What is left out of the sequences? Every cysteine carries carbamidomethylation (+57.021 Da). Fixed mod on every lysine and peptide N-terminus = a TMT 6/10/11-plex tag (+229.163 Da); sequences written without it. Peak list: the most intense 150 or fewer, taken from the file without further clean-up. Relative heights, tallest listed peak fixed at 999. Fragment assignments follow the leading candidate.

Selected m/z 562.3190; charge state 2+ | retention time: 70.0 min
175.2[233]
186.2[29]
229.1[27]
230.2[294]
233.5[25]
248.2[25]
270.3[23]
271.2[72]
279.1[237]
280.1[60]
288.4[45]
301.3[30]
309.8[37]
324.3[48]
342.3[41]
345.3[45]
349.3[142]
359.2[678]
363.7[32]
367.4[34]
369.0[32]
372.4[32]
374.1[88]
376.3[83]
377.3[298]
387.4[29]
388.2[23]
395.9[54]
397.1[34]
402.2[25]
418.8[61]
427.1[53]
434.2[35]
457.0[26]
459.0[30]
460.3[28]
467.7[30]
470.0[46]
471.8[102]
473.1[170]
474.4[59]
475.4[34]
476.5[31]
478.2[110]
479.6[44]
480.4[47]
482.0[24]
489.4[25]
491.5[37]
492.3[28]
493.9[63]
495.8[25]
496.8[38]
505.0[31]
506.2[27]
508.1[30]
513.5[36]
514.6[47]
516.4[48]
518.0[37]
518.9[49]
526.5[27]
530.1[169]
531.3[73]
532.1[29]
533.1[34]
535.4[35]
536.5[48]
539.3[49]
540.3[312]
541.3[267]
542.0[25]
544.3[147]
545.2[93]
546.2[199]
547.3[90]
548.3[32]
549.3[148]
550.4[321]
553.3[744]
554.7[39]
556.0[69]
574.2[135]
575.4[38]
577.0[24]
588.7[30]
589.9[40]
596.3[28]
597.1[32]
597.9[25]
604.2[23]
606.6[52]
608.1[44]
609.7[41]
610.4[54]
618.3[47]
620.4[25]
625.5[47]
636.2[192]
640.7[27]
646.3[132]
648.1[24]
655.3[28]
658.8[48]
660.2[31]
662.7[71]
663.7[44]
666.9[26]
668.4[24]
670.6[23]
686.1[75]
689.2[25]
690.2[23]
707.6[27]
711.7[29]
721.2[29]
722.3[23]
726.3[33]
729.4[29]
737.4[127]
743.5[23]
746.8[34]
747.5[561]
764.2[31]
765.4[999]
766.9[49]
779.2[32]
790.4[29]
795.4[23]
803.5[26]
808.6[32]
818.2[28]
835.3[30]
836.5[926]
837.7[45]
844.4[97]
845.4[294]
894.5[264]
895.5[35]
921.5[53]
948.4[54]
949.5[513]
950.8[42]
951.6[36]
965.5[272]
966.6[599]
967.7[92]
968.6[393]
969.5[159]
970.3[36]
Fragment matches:
mz,ion
175.2,y1
349.3,a1
359.2,y3
377.3,b1
460.3,b2-18
478.2,b2
549.3,b3
553.3,precursor-18^2+
636.2,b4
646.3,y6
737.4,a5
747.5,y7
765.4,b5
836.5,b6
949.5,b7
Top candidate: FTASEAIR
Confidence in the match: 0.80
Alternatives: FTASEALR (prob. 0.15)
These differ only by I and L, which have the same mass.
Precursor neutral mass: 1122.623 Da

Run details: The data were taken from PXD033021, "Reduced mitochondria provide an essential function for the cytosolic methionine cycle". The material is from Paratrimastix pyriformis. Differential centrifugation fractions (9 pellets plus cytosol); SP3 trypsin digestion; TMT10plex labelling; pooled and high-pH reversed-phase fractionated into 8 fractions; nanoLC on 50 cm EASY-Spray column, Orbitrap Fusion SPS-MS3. Sample details: material: cells; tmt channels: differential centrifugation subcellular fractions (LOPIT). The enzyme used for digestion was trypsin. The instrument in this experiment was Orbitrap Fusion; ions were fragmented by CID. Fragment masses are of low resolution, good to about 0.5 m/z.